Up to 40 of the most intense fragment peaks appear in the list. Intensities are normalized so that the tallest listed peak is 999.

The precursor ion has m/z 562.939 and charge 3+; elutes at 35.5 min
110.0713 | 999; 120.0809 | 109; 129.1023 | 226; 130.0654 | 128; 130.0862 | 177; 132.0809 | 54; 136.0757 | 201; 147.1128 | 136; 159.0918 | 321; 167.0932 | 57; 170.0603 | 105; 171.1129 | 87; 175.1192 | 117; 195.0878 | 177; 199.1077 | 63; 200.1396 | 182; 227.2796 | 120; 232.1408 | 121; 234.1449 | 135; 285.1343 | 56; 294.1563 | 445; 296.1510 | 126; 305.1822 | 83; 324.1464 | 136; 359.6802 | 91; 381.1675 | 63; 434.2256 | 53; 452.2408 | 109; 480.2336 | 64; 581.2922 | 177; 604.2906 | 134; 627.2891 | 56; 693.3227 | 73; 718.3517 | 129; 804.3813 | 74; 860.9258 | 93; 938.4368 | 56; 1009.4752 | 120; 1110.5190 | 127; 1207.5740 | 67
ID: VGHWPTAGYHFEASK
ID confidence: near certain
Explained intensity: 82%
Precursor neutral mass: 1685.795 Da
What each peak is:
110.0713 | 999 [H immonium]; 120.0809 | 109 [F immonium]; 129.1023 | 226 [a2]; 130.0654 | 128 [?]; 130.0862 | 177 [y1-NH3]; 132.0809 | 54 [?]; 136.0757 | 201 [Y immonium]; 147.1128 | 136 [y1]; 159.0918 | 321 [W immonium]; 167.0932 | 57 [int GH-CO]; 170.0603 | 105 [?]; 171.1129 | 87 [int PT-CO]; 175.1192 | 117 [?]; 195.0878 | 177 [int GH]; 199.1077 | 63 [int PT]; 200.1396 | 182 [?]; 227.2796 | 120 [?]; 232.1408 | 121 [?]; 234.1449 | 135 [y2]; 285.1343 | 56 [int HF]; 294.1563 | 445 [b3]; 296.1510 | 126 [int HW-CO]; 305.1822 | 83 [y3]; 324.1464 | 136 [int HW]; 359.6802 | 91 [y6^2+]; 381.1675 | 63 [int GHW]; 434.2256 | 53 [y4]; 452.2408 | 109 [a4]; 480.2336 | 64 [b4]; 581.2922 | 177 [y5]; 604.2906 | 134 [y11^2+]; 627.2891 | 56 [int PTAGYH]; 693.3227 | 73 [?]; 718.3517 | 129 [y6]; 804.3813 | 74 [?]; 860.9258 | 93 [?]; 938.4368 | 56 [y8]; 1009.4752 | 120 [y9]; 1110.5190 | 127 [y10]; 1207.5740 | 67 [y11]

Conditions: The protease here was trypsin. The experiment used HCD for fragmentation.